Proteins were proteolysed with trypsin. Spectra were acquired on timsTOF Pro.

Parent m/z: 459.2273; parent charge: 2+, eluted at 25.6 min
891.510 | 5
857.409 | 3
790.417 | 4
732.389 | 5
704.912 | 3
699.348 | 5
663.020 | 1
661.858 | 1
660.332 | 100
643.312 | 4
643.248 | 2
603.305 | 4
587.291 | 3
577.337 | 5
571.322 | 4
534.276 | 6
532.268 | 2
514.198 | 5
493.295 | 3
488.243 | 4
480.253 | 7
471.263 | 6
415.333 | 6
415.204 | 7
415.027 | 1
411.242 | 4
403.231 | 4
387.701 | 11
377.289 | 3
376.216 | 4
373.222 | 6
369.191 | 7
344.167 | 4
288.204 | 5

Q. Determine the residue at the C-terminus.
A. R, that is, arginine.

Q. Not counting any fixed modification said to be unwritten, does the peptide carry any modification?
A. The answer is no.

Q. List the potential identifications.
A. AWGAEDLR (prob. 0.99)

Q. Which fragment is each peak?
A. 288.204 -> y2, 403.231 -> y3, 532.268 -> y4, 603.305 -> y5, 643.312 -> y6-NH3, 660.332 -> y6